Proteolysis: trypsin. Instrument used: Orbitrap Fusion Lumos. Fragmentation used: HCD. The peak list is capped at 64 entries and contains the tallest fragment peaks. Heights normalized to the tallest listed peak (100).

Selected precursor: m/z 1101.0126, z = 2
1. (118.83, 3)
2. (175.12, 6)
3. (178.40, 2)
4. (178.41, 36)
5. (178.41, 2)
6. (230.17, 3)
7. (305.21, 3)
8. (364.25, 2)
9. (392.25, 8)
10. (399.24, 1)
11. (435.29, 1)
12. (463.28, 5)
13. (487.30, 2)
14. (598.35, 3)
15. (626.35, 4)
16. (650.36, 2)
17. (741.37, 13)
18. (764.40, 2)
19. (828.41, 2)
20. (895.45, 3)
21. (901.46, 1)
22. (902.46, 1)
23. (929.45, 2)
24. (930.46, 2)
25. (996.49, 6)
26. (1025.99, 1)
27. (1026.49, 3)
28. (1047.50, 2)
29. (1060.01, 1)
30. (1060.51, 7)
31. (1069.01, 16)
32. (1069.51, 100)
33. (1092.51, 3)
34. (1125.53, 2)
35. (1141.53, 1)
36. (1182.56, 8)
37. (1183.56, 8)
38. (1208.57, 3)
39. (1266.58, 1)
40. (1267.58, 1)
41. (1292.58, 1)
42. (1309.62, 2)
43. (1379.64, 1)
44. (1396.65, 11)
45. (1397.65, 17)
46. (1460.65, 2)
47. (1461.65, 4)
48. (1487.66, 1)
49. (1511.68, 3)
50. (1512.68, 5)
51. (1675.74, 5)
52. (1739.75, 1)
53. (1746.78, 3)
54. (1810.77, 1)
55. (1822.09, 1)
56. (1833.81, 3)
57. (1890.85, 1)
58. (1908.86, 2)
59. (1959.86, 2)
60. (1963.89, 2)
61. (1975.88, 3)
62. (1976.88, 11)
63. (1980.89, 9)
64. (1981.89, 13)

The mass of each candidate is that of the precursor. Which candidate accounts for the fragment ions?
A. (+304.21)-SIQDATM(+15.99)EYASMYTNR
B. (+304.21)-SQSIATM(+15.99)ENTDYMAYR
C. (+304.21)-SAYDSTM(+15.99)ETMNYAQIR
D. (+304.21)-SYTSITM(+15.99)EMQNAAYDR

Answer: C, (+304.21)-SAYDSTM(+15.99)ETMNYAQIR. Tally of matched b and y ions: 2 for A, 2 for B, 14 for C and 2 for D.

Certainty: confident
Fragment ions: y1 +R at 175.12, y4 +AQI at 487.30, y5 +Y at 650.36, y6 +N at 764.40, y7 +M at 895.45, y8 +T at 996.49, y9 +E at 1125.53, y12 +STM(+15.99) at 1460.65, b1 +(+304.21)-S at 392.25, b2 +A at 463.28, b3 +Y at 626.35, b4 +D at 741.37, b5 +S at 828.41, b6 +T at 929.45, y3-NH3 at 399.24, y10-CH4SO at 1208.57, y11-CH4SO at 1309.62, y12-CH4SO at 1396.65, y13-CH4SO at 1511.68, b8-CH4SO at 1141.53, b11-CH4SO at 1487.66, a1 at 364.25, a2 at 435.29, a3 at 598.35, a6 at 901.46, parent-CH4SO²⁺ at 1069.01, whole tag at 305.21, a6 isotope at 902.46, b6 isotope at 930.46, y12-CH4SO isotope at 1397.65, y13-CH4SO isotope at 1512.68